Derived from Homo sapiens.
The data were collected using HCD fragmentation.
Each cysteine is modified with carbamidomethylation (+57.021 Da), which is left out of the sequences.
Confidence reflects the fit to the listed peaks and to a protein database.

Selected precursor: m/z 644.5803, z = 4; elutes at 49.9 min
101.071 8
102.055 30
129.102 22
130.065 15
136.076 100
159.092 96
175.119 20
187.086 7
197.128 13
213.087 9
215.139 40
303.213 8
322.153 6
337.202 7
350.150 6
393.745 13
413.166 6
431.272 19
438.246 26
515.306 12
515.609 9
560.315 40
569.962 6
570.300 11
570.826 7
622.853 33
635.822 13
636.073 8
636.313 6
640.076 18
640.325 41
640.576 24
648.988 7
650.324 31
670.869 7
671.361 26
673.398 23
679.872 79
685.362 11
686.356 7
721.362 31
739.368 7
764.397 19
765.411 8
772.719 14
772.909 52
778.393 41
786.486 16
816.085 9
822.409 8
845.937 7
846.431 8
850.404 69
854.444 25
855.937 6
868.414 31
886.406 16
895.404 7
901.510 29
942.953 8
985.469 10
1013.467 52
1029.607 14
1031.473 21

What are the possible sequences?
1) ELGRPDAEYWNSQKDLLEQKR (very strong, 99%)

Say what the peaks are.
immonium Q = 101.07; a1 = 102.06; immonium Y = 136.08; immonium W = 159.09; y1 = 175.12; PD internal = 213.09; a2 = 215.14; y2 = 303.21; YW-CO internal = 322.15; y5++ = 337.20; YW internal = 350.15; y6++ = 393.75; PDAE internal = 413.17; y3 = 431.27; b4-H2O = 438.25; y8++ = 515.31; y12+++ = 515.61; y4 = 560.32; y13+++ = 569.96; y13+++ isotope = 570.30; y9-NH3++ = 570.83; y10++ = 622.85; precursor-H2O++++ = 640.08; precursor-NH3++++ = 640.33; precursor-NH3++++ isotope = 640.58; b6-H2O = 650.32; y11-H2O++ = 670.87; y11-NH3++ = 671.36; y5 = 673.40; y11++ = 679.87; b7-H2O = 721.36; b7 = 739.37; y12-NH3++ = 764.40; y12++ = 772.91; y19+++ = 778.39; y6 = 786.49; y20+++ = 816.09; y13-NH3++ = 845.94; y13-NH3++ isotope = 846.43; b8-H2O = 850.40; y13++ = 854.44; b8 = 868.41; b15-H2O++ = 886.41; b15++ = 895.40; y7 = 901.51; b16-H2O++ = 942.95; b9-H2O = 1013.47; y8 = 1029.61; b9 = 1031.47

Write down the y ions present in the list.
y1, y2, y3, y4, y5, y6, y7, y8, y10, y11, y12, y13, y19 and y20.

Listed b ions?
b7, b8, b9 and b15.

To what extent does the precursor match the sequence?
With a calculated m/z of 644.5779, the error comes to +3.7 ppm.